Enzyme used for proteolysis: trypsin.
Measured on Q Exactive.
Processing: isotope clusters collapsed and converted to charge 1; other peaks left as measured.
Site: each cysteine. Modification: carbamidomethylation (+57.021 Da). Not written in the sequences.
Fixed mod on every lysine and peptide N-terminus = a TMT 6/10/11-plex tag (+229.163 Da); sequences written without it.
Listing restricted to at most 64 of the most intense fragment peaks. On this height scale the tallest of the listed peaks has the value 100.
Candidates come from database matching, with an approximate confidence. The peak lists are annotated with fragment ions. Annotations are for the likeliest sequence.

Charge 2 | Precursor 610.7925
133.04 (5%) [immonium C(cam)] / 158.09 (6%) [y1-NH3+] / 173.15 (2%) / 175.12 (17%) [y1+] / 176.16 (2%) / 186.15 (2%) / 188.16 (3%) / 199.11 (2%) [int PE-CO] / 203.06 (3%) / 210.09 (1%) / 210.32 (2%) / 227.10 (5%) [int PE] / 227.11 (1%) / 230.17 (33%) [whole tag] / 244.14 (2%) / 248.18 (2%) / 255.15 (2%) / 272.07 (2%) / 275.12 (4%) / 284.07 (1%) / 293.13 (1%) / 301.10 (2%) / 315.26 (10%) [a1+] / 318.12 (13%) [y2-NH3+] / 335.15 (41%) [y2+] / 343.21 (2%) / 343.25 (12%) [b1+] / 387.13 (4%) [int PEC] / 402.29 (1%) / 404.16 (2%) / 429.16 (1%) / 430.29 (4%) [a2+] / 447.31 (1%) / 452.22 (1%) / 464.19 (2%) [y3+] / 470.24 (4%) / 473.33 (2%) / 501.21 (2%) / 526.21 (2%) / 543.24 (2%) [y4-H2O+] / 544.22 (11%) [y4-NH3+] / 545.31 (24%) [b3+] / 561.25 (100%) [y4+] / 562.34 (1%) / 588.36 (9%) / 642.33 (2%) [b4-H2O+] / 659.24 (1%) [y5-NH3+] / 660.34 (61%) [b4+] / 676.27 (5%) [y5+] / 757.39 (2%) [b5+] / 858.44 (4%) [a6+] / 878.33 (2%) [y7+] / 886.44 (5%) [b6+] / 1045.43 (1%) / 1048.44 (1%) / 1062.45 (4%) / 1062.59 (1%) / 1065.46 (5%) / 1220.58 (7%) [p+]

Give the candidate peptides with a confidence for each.
* LDSDPECR: 95%

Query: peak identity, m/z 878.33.
m/z 878.33: y7+, the last 7 residues (DSDPECR), charge 1+.

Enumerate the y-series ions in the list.
y1, y2, y3, y4, y5 and y7.

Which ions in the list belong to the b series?
b1, b3, b4, b5 and b6.

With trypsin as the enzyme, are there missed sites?
Zero.